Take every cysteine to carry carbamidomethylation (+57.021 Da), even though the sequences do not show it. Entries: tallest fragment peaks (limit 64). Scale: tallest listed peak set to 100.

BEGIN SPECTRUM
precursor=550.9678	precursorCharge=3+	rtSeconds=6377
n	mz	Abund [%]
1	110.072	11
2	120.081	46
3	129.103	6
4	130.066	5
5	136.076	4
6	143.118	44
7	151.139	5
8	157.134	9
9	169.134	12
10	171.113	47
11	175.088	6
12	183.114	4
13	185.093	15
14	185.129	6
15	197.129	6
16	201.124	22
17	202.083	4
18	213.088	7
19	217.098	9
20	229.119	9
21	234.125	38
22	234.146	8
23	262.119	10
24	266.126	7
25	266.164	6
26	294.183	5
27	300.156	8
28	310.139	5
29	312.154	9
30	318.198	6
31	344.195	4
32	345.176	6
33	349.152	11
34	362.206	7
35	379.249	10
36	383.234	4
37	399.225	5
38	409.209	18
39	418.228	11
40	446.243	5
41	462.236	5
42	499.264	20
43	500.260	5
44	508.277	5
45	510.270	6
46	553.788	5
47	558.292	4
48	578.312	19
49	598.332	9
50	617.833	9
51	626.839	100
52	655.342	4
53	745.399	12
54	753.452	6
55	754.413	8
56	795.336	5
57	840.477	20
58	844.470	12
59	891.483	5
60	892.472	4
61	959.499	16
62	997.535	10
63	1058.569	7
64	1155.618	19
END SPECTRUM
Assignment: VALDPPVDVFVHQSK
Chance of being right: 0.99
PTMs: none
Molecular formula: C76H119N19O22
Theoretical neutral mass: 1649.8777 Da
Backbone bonds with an ion: 11 of 14
Protein match: Protein lin-28 homolog A (LIN28A, Q9H9Z2)
Species: Homo sapiens
Observed mass: 1649.882 Da
Fragment annotation: imm H = 110.072 | imm F = 120.081 | y1-H2O+ = 129.103 | a2+ = 143.118 | internal AL-CO = 157.134 | internal PV-CO = 169.134 | b2+ = 171.113 | internal DP-CO = 185.093 | internal AL = 185.129 | internal PV = 197.129 | internal LD-CO = 201.124 | internal DP = 213.088 | internal LD = 229.119 | y2+ = 234.146 | internal HQ = 266.126 | internal PPV = 294.183 | internal ALD = 300.156 | internal DPP = 310.139 | internal PVD = 312.154 | y3-H2O+ = 344.195 | y3-NH3+ = 345.176 | y3+ = 362.206 | b4+ = 399.225 | internal DPPV = 409.209 | y4+ = 499.264 | internal PPVDV = 508.277 | internal PVDVF = 558.292 | y10++ = 578.312 | y5+ = 598.332 | y11-H2O++ = 617.833 | y11++ = 626.839 | internal PPVDVF = 655.342 | y6+ = 745.399 | y7+ = 844.470 | y8+ = 959.499 | y9+ = 1058.569 | y10+ = 1155.618

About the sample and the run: The sample originates from Homo sapiens. Sample conditions: material: cultured cells; method: SILAC triplex (light, medium, heavy), Q Exactive HCD DDA; mixed cell types: embryonic stem cells, embryonic stem cell-derived MSC, bone marrow-derived MSC; extract: chromatin-bound protein fraction; fraction: 4. Fragmented by HCD.